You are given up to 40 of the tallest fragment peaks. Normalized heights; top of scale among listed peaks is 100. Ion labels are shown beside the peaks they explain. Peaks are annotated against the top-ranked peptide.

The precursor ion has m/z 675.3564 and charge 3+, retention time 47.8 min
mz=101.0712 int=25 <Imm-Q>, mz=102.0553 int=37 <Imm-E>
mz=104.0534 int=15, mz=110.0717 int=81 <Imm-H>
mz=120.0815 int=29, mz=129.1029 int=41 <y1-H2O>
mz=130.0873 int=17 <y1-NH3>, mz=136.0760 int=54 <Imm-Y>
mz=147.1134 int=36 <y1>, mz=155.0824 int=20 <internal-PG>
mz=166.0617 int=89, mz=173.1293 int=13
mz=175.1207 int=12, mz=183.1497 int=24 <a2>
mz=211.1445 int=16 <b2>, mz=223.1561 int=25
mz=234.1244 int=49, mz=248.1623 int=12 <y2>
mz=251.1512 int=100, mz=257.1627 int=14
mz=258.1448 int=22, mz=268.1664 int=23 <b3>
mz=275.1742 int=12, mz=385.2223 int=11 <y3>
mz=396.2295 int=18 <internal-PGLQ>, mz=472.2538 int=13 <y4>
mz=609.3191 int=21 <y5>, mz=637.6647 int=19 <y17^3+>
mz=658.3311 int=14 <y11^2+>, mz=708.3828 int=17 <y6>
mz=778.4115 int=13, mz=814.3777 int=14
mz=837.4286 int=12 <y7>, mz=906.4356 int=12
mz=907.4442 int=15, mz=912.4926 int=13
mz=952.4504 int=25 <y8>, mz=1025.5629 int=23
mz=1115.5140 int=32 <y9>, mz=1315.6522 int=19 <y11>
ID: LPGLQTVSIYDEVHSHTK
Match confidence: 99%
Mods: none
Molecular formula: C90H142N24O29
Theoretical neutral mass: 2023.0375 Da
Matched intensity: 56%
Bonds covered: 13 of 17
Organism: Saccharomyces cerevisiae
Precursor neutral mass: 2023.047 Da

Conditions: The sample was sourced from Saccharomyces cerevisiae. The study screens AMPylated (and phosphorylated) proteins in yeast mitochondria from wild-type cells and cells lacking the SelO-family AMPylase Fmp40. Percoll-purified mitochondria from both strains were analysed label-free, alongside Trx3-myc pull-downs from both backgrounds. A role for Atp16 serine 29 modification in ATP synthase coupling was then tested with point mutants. Experimental condition: material: mitochondria; genotype: fmp40 deletion; method: Orbitrap Exploris 480, DDA positive mode. Digested with trypsin. Note that fragmentation was by HCD.